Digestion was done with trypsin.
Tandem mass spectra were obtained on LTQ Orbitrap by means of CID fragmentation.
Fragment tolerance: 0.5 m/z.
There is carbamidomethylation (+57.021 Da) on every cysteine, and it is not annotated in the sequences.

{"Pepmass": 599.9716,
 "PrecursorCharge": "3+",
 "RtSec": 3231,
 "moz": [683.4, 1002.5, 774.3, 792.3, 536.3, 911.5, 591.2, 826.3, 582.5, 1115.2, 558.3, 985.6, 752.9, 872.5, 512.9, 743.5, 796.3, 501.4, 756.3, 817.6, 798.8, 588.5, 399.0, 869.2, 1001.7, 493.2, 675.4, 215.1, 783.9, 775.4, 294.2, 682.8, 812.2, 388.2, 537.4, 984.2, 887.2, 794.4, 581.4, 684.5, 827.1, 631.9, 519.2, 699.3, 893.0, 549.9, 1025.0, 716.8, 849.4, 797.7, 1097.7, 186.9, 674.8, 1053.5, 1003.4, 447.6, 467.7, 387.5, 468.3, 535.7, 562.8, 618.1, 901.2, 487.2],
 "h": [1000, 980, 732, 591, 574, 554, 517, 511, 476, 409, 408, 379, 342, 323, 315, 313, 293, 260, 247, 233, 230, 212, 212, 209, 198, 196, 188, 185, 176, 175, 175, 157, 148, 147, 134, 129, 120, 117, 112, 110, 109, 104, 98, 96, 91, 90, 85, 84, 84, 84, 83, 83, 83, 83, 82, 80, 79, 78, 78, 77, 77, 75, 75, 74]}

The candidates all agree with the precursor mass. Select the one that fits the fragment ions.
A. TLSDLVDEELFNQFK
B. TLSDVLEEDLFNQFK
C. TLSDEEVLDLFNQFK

TLSDEEVLDLFNQFK (C).

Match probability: 99%
Assignments: b_2 215.1, y_2 294.2, b_7++ 387.5, y_8++ 512.9, y_4-NH3 519.2, y_4 536.3, y_4 isotope 537.4, b_10++ 558.3, b_11++ 631.9, y_5 683.4, y_5 isotope 684.5, b_13++ 752.9, b_7 774.3, b_7 isotope 775.4, y_13++ 792.3, b_14-H2O++ 817.6, b_14++ 826.3, y_14++ 849.4, y_7 911.5, b_9 1002.5, b_9 isotope 1003.4